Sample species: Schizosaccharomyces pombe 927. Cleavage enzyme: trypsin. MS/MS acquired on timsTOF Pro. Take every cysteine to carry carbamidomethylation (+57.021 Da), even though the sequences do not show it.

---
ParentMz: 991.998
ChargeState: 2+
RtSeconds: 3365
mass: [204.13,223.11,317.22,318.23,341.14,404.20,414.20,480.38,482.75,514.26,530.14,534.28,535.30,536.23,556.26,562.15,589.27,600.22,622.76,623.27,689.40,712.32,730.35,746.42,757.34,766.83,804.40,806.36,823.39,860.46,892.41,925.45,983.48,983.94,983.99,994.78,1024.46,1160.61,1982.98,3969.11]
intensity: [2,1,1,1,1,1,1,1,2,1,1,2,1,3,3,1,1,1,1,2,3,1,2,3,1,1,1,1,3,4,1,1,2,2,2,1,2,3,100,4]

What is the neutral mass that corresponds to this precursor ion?
Multiplying (m/z − 1.00728) by 2 gives a neutral mass of 1981.981 Da.

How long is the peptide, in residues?
18 residues.

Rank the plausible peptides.
  KEYDSTVSNVNGPQFIGK, probability 99%

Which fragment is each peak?
204.13 (y2); 317.22 (y3); 536.23 (b4); 623.27 (b5); 689.40 (y6); 746.42 (y7); 806.36 (b7-NH3); 823.39 (b7); 860.46 (y8); 892.41 (b8-H2O); 983.48 (prec-NH3(2+)); 1024.46 (b9); 1160.61 (y11); 1982.98 (prec)

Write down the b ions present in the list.
b4, b5, b7 and b9.